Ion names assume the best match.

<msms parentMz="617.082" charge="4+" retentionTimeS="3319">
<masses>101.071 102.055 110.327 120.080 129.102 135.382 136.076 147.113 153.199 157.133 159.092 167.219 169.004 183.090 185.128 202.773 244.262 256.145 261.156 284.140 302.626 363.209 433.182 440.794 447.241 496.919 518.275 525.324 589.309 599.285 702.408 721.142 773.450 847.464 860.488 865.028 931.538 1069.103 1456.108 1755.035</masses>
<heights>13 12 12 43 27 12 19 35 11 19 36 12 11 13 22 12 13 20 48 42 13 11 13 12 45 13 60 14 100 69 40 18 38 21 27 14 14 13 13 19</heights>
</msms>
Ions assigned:
| m/z | ion |
|---|---|
| 147.113 | y1 +K |
| 261.156 | y3 +GG |
| 447.241 | y4 +W |
| 518.275 | y5 +A |
| 589.309 | y6 +A |
| 284.140 | b2 +PW |
| 525.324 | b4 +KL |
| 129.102 | y1-H2O |
| 256.145 | a2 |
| 157.133 | AL-CO internal |
| 185.128 | AL internal |
| 101.071 | imm. Q |
| 120.080 | imm. F |
| 136.076 | imm. Y |
| 159.092 | imm. W |
Rank 1: PWKLSFSYGRALQASALAAWGGK
Certainty: 0.90
Lower-ranked matches: none found
Elemental formula: C116H173N31O29 | Monoisotopic mass: 2464.3015 Da | Bond coverage: 7 of 22 | Protein: Fructose-bisphosphate aldolase B (ALDOB, P05062) | Order not fixed by the main ion series: P1-W2, K3-L4, S5-L17

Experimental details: The sample was obtained from Homo sapiens. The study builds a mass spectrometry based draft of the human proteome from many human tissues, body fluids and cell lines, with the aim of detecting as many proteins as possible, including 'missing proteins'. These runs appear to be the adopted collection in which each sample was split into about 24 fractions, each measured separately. The peptides result from digestion with trypsin. The method of fragmentation was HCD.